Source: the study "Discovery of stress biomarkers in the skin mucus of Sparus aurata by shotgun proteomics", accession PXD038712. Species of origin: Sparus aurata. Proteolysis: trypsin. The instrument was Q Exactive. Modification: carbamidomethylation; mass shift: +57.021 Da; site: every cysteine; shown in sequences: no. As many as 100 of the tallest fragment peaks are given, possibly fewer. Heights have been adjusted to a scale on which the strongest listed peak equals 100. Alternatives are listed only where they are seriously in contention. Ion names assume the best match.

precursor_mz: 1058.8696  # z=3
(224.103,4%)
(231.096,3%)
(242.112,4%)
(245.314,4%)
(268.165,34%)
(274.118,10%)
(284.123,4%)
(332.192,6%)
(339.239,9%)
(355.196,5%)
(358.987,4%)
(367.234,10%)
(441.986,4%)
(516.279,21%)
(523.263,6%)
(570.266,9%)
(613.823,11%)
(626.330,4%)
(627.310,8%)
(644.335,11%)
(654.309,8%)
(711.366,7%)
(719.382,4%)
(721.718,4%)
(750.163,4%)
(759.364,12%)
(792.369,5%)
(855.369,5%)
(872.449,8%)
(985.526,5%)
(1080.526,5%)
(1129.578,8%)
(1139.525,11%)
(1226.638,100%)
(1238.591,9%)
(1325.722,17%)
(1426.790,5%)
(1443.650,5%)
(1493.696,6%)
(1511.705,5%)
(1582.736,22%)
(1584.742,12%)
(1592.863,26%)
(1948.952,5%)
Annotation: int PGS-H2O 224.103 | int PGS 242.112 | int PAV 268.165 | int SW 274.118 | y3 332.192 | int PGSL 355.196 | int PAVV 367.234 | y5 516.279 | b5 523.263 | b11++ 570.266 | y12++ 613.823 | y6-H2O 626.330 | y6-NH3 627.310 | y6 644.335 | b13-H2O++ 654.309 | b7-H2O 719.382 | y7 759.364 | y8 872.449 | y9 985.526 | y11 1129.578 | b11 1139.525 | y12 1226.638 | b12 1238.591 | y13 1325.722 | b14-H2O 1493.696 | b14 1511.705 | b15 1582.736 | y16 1592.863 | b19 1948.952
Rank 1: ISNAHTIGCNAVSWAPAVVPGSLIDQPSGQK
Confidence: good, 90%
Lower-ranked matches: n/a
Elemental formula: C138H220N40O44S | Error: -1.8 ppm | Measured neutral mass: 3173.587 Da